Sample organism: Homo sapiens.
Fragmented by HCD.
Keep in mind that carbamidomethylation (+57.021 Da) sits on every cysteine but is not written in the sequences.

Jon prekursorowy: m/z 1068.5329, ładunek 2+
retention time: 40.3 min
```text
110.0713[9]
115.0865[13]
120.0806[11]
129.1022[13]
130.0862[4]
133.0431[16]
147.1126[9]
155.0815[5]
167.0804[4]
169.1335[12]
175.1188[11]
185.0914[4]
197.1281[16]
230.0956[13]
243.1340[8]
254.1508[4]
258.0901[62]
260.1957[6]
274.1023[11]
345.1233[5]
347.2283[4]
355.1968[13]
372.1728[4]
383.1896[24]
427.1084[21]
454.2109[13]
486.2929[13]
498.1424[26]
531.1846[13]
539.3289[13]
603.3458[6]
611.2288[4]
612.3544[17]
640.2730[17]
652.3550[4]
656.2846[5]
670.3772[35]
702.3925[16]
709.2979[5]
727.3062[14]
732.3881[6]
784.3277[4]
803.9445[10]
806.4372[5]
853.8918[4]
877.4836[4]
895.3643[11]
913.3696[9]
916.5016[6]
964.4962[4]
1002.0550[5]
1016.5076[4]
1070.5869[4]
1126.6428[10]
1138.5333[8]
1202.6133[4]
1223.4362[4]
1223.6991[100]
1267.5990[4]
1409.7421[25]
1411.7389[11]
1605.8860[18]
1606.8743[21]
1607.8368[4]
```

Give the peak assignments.
147.1126 [y1 +K] | 260.1957 [y2 +L] | 347.2283 [y3 +S] | 603.3458 [y6 +NAA] | 732.3881 [y7 +E] | 916.5016 [y9 +AL] | 1126.6428 [y11 +PL] | 1223.6991 [y12 +P] | 612.3544 [y12^2+] | 1605.8860 [y16] | 274.1023 [b3 +GES] | 531.1846 [b5 +PC] | 727.3062 [b7 +PV] | 784.3277 [b8 +G] | 913.3696 [b9 +E] | 129.1022 [y1-18] | 130.0862 [y1-17] | 709.2979 [b7-18] | 895.3643 [b9-18] | 254.1508 [PVG internal] | 345.1233 [SPC internal] | 383.1896 [PVGE internal] | 454.2109 [PCPV internal] | 640.2730 [PCPVGE internal] | 133.0431 [imm. C(cam)]

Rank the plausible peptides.
GESPCPVGEPPLALENAASLK
Chance of being right: 99%
Other contenders: none close

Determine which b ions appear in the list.
b3, b5, b7, b8 and b9.